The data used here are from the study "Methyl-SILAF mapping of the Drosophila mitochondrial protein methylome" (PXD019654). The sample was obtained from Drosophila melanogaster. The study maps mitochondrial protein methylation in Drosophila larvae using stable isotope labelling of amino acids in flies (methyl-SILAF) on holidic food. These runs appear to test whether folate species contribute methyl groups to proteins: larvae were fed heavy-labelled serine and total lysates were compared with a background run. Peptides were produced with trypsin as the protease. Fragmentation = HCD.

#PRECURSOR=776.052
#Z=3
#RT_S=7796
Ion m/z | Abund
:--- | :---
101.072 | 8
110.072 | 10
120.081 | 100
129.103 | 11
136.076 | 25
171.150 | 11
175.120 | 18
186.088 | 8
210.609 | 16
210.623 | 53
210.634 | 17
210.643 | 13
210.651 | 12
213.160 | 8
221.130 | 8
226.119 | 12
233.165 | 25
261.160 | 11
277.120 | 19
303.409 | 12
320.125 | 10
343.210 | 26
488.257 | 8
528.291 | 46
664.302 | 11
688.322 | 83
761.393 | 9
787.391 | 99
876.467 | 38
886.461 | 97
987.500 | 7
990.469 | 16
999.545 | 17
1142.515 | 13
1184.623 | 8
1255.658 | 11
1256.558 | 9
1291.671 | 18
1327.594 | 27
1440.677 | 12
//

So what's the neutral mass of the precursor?
The expression (m/z − 1.00728) × 3 evaluates to 2325.134 Da.

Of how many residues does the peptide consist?
Residue count: 22.

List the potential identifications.
  GDFESGVEHLANAIVVC(cam)GQPAR, 0.99

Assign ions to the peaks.
175.120 y1 +R, 343.210 y3 +PA, 528.291 y5 +GQ, 688.322 y6 +C(cam), 787.391 y7 +V, 886.461 y8 +V, 999.545 y9 +I, 1184.623 y11 +NA, 1255.658 y12 +A, 320.125 b3 +GDF, 1142.515 b11, 1256.558 b12 +N, 1327.594 b13 +A, 664.302 b13++, 1440.677 b14 +I, 186.088 int AN, 213.160 int IV, 226.119 int QP, 277.120 int FE, 101.072 immonium Q, 110.072 immonium H, 120.081 immonium F